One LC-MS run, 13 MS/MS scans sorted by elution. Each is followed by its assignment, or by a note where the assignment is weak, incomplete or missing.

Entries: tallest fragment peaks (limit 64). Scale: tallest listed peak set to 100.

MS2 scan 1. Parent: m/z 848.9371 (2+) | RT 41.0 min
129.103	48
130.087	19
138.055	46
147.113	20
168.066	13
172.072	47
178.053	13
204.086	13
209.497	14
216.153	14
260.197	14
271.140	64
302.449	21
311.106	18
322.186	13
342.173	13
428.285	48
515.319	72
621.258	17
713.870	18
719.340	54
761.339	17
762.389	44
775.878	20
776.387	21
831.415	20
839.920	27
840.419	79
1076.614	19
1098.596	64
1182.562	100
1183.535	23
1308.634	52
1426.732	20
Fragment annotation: 1182.562: b11, 840.419: precursor-NH3++, 515.319: y5, 271.140: b3, 719.340: b14++, 428.285: y4, 129.103: y1-H2O, 172.072: b2, 776.387: b15++ isotope, 775.878: b15++, 147.113: y1, 1426.732: y13, 130.087: y1-NH3, 1076.614: y10, 713.870: y13++, 621.258: b6, 260.197: y2, 342.173: b4
Proposed peptide: NGVAQEPVHLDSPAIK + a sodium ion in place of a proton (+21.982 Da) (site open) 90%

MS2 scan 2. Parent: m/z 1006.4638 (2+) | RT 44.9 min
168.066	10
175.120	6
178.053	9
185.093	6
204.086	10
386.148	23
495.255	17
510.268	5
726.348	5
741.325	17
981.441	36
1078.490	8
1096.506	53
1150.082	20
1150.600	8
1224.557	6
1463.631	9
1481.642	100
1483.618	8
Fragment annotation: 1481.642: y12, 1096.506: y9, 981.441: y8-H2O, 386.148: internal PC[Carbamidomethyl]Q, 741.325: y12++, 1463.631: y12-H2O, 1078.490: y9-H2O, 185.093: b2-H2O, 1224.557: y10, 175.120: y1, 510.268: y4, 726.348: y6
Proposed peptide: TTLSGAPC[Carbamidomethyl]QPW[Oxidation]ASEATYR 35% / anything else 65%

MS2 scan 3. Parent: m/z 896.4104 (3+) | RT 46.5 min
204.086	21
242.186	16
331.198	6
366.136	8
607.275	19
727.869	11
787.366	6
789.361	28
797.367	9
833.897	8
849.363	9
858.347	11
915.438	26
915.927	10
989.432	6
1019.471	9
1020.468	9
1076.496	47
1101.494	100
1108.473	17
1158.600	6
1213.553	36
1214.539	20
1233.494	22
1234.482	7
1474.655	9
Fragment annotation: 1101.494: y18++, 1076.496: y9, 1213.553: y10, 915.438: y15++, 1233.494: b10, 607.275: y10++, 242.186: internal LK, 858.347: b7, 727.869: y12++, 1020.468: y8 isotope, 797.367: b13-H2O++, 849.363: y6, 1474.655: b12, 1019.471: y8, 833.897: y14++
Proposed peptide: C[Pyro-carbamidomethyl]TLKPC[Carbamidomethyl]DYPDIKHGGLYHENMR 35% / anything else 65%

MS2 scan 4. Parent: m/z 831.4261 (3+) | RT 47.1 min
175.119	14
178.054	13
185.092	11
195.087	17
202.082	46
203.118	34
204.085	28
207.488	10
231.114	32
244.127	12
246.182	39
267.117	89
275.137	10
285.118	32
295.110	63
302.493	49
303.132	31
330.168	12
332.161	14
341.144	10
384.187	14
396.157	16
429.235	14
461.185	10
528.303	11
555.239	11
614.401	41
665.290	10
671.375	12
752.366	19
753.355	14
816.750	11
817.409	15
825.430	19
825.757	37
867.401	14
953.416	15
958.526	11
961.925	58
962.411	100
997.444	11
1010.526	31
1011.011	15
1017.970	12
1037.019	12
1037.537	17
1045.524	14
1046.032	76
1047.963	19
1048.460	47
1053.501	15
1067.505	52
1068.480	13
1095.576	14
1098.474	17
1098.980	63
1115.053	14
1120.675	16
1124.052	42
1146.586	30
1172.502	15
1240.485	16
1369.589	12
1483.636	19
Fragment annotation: 1046.032: y19++, 1067.505: b20++, 202.082: b2, 1124.052: b21++, 246.182: y2, 825.757: precursor-NH3+++, 285.118: b3-H2O, 303.132: b3, 1010.526: y18++, 825.430: precursor-H2O+++, 1037.537: y19-NH3++, 1095.576: y20++, 384.187: b4-H2O, 1115.053: b21-H2O++, 1017.970: b19++, 330.168: internal ELS, 275.137: a3
Proposed peptide: SNTVASLHTEKNTLELSNGVIVK plus a calcium ion in place of two protons (+37.947 Da), site not determined 40% / anything else 60%

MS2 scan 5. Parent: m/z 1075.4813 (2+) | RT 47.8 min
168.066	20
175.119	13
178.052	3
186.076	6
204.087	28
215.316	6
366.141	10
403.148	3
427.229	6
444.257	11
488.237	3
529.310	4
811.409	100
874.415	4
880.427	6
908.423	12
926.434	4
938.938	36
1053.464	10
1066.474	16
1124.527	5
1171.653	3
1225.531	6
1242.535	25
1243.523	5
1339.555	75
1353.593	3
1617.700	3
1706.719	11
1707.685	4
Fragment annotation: 811.409: y7, 1339.555: b11, 938.938: y15++, 1066.474: precursor-H2O++, 175.119: y1, 908.423: y8-H2O, 1706.719: b14, 444.257: y4, 427.229: y4-NH3, 1225.531: y10-NH3, 926.434: y8, 874.415: y14++, 1617.700: y13-NH3, 1353.593: y11-NH3, 403.148: b4
Proposed peptide: TGDEITYQC[Carbamidomethyl]RN[Deamidated]GFYPATR 90%

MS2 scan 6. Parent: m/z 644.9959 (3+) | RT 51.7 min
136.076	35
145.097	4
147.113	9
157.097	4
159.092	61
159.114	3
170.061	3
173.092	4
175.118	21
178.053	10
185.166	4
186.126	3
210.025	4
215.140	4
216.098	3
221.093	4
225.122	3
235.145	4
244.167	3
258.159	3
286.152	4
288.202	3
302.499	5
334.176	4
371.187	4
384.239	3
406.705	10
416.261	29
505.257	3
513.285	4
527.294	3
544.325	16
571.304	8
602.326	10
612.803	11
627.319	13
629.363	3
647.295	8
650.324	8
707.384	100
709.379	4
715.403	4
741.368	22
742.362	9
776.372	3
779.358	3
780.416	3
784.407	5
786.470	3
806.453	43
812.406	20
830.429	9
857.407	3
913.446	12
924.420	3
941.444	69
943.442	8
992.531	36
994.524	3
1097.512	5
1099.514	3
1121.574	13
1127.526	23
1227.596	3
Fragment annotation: 707.384: y6, 941.444: b8, 159.092: W immonium, 806.453: y7, 992.531: y8, 136.076: Y immonium, 416.261: y4, 1127.526: b9, 741.368: b6, 175.118: y1, 812.406: b7, 544.325: y5, 1121.574: y9, 627.319: b5, 913.446: a8, 406.705: b7++, 784.407: a7, 513.285: b4, 371.187: b6++, 288.202: y2, 779.358: b13-NH3++, 924.420: b8-NH3, 384.239: b3, 527.294: y5-NH3
Proposed peptide: RNLQ[Deamidated]NNAEWVYQGAIR 80% / RN[Deamidated]LQNNAEWVYQGAIR 10% / RNLQN[Deamidated]NAEWVYQGAIR 10%
The doubt is over which residue is modified.

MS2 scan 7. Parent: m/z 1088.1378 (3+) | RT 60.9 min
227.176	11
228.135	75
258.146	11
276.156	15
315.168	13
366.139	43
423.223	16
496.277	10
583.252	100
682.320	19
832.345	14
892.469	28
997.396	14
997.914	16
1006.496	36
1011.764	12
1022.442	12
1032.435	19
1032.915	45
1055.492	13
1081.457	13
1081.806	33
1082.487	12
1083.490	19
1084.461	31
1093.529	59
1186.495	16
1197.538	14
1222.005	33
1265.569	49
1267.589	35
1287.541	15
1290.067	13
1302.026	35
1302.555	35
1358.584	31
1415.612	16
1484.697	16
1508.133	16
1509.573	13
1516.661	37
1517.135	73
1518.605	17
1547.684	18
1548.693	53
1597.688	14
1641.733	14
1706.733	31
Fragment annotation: 1517.135: y24++, 1081.806: precursor-NH3+++, 1084.461: b9, 682.320: y5, 1508.133: y24-H2O++, 276.156: y2, 1290.067: b21++, 1081.457: precursor-H2O+++, 1022.442: b17++, 258.146: y2-H2O
Proposed peptide: VKEHQESMDMNNPQDFIDC[Carbamidomethyl]FLM[Oxidation]KMEK at M+2 15% / VKEHQESMDMN[Deamidated]NPQDFIDC[Carbamidomethyl]FLM[Oxidation]KMEK at M+1 15% / VKEHQESMDMNNPQDFIDC[Carbamidomethyl]FLMKM[Oxidation]EK at M+2 10% / anything else 60%

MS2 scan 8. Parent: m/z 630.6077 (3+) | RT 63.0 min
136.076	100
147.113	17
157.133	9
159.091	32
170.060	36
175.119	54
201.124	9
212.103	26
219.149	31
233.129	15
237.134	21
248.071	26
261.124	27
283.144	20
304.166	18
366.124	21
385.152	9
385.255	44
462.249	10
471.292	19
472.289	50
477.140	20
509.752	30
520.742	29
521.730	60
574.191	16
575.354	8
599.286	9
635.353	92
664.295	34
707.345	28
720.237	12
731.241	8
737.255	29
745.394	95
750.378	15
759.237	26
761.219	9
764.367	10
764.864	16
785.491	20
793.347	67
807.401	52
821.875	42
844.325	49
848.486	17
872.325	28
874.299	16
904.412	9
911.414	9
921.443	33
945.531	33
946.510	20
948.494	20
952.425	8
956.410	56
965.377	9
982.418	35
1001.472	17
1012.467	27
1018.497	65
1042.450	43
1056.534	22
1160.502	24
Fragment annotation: none made
Proposed peptide: not identified

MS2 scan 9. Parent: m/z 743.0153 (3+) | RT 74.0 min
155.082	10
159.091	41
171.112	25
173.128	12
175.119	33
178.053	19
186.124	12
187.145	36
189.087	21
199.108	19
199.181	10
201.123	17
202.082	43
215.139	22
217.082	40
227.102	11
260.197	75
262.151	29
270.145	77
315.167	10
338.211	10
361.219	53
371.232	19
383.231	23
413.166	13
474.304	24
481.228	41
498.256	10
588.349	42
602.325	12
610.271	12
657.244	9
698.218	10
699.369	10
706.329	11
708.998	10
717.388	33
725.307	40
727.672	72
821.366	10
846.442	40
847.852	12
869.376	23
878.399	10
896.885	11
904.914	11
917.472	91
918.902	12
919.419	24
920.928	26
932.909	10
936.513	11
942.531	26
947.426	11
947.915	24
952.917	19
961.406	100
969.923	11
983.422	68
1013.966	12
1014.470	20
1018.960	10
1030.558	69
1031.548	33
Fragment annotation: 361.219: y5++, 175.119: y1, 947.915: b18++, 904.914: y16-H2O++, 878.399: y15++
Proposed peptide: NIGNAGM[Oxidation]VAGMENNDRFSRR at M+2 25% / NIGNAGMVAGM[Oxidation]ENNDRFSRR at M+2 20% / anything else 55%
The doubt is over which residue is modified.

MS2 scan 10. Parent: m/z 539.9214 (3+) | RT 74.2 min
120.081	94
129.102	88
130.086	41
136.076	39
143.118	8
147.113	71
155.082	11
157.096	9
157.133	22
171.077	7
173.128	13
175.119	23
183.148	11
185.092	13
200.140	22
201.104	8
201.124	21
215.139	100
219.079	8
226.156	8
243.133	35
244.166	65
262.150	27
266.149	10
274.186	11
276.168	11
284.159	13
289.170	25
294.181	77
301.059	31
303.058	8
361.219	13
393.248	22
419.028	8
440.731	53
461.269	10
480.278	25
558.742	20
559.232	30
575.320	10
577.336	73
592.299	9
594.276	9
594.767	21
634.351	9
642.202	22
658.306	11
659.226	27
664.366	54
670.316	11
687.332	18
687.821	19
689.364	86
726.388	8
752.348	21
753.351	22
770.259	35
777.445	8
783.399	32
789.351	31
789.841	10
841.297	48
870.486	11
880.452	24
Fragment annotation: 215.139: a2, 120.081: F immonium, 129.102: y1-H2O, 294.181: y2, 577.336: y5, 147.113: y1, 664.366: y6, 841.297: b7, 130.086: y1-NH3, 243.133: b2, 770.259: b6, 480.278: y4, 289.170: y5++, 642.202: b5, 393.248: y3, 201.124: internal LS, 185.092: internal SP, 173.128: internal LS-CO, 284.159: internal PSV, 276.168: y2-H2O, 266.149: internal PSV-H2O, 157.096: internal SP-CO, 777.445: y7
Proposed peptide: LEDMEQALSPSVFK + an aluminium ion in place of three protons (+23.958 Da) (site open) 90%

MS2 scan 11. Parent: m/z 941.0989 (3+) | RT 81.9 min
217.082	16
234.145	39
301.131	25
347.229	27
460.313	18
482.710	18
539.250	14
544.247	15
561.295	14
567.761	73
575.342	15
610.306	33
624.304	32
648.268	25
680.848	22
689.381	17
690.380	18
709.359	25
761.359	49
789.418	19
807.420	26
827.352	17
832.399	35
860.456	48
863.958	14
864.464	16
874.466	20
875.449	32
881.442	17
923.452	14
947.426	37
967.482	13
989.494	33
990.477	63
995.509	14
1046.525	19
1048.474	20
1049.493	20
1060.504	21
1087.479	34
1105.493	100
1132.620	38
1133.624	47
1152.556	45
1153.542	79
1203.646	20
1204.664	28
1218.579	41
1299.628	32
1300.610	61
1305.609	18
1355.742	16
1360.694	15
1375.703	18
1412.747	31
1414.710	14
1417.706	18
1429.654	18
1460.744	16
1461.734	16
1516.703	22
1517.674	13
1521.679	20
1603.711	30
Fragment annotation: 1105.493: b10, 1153.542: y10, 990.477: y9, 1300.610: y11, 761.359: b6, 1218.579: b11, 234.145: y2, 947.426: b8, 832.399: b7, 1087.479: b10-H2O, 875.449: y8, 1603.711: y14, 347.229: y3, 648.268: b5, 301.131: b2, 1516.703: y13, 1521.679: b14, 1048.474: b9, 460.313: y4, 1429.654: y12, 1305.609: b12, 689.381: y6, 217.082: internal DT, 575.342: y5, 544.247: b10-H2O++
Proposed peptide: YHFEALADTGISSEFYDN[Deamidated]ANDLLSK 85% / YHFEALADTGISSEFYDNAN[Deamidated]DLLSK 5%
The doubt is over which residue is modified.

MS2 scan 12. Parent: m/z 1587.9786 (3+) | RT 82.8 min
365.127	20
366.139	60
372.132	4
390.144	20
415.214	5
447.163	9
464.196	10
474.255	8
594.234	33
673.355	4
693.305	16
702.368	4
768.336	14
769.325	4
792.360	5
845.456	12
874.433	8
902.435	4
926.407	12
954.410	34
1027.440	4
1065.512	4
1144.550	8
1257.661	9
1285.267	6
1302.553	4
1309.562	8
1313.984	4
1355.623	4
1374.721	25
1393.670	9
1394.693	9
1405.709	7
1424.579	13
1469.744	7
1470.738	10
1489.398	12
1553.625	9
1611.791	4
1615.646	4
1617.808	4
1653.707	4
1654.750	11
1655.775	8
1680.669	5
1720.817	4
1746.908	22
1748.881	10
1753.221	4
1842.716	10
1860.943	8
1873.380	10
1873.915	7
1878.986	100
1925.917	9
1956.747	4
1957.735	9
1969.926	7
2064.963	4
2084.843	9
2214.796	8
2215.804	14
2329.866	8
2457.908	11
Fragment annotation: 954.410: b7, 594.234: y5, 390.144: y3, 365.127: internal FGC[Carbamidomethyl], 693.305: y6, 768.336: b6, 2215.804: b17, 1424.579: b11, 2457.908: b19, 464.196: internal VFGC[Carbamidomethyl], 1842.716: b14, 1553.625: b12, 1957.735: b15, 447.163: y4, 1309.562: b10, 2329.866: b18, 792.360: y7, 1615.646: b25++, 372.132: y3-H2O, 1753.221: b28++
Proposed peptide: DTWVEHWPEEDEC[Carbamidomethyl]Q[Deamidated]DEENQKQC[Carbamidomethyl]QDLGAFTESM[Oxidation]VVFGC[Carbamidomethyl]PN at M+1 85% / anything else 15%

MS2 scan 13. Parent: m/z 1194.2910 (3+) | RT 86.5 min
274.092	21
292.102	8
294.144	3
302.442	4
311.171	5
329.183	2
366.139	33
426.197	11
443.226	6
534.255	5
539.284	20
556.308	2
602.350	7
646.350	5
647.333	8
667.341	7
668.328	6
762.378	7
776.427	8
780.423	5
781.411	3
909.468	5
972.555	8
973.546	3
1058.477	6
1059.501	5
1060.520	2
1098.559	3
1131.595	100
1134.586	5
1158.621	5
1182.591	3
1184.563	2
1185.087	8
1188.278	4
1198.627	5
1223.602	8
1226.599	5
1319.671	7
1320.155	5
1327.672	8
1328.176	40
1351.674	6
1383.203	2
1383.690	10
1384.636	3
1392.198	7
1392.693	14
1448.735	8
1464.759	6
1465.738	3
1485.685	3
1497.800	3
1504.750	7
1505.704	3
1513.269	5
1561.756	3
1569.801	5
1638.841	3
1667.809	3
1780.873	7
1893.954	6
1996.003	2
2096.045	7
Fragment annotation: 1328.176: y24++, 539.284: b5-NH3, 1392.693: y25++ isotope, 426.197: b4-NH3, 1383.690: y25-NH3++, 647.333: y6, 1223.602: y11, 1448.735: y26++, 1504.750: y27-NH3++, 2096.045: y19, 1780.873: y16, 1392.198: y25++, 667.341: b6-H2O, 1319.671: y24-NH3++, 443.226: b4, 668.328: b6-NH3, 1464.759: y13, 1893.954: y17, 1351.674: y12, 311.171: b3-H2O, 534.255: y5, 1513.269: y27++, 780.423: b7-H2O, 909.468: b8-NH3, 1569.801: y28++, 1188.278: precursor-H2O+++, 781.411: b7-NH3, 1561.756: y14-H2O, 329.183: b3, 1383.203: y25-H2O++, 1060.520: y10, 556.308: b5
Proposed peptide: QTVNLQ[Deamidated]LQPYSLVTTLNSDLKYNALDLTNN[Deamidated]GK 70% / QTVNLQ[Deamidated]LQPYSLVTTLNSDLKYNALDLTN[Deamidated]NGK 15% / anything else 15%
The doubt is over which residue is modified.

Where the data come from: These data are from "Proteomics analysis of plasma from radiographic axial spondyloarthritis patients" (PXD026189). Material from Homo sapiens was analysed. Plasma proteomics of biologic-naive axial spondyloarthritis patients before and during treatment with the TNF inhibitor adalimumab, sampled at baseline, day 3-5, week 2 and week 14. Patients were classified as responders or non-responders by ASAS20 at week 14 to find markers of treatment effect and response. The sample was digested using trypsin. For these measurements the instrument was Q Exactive HF.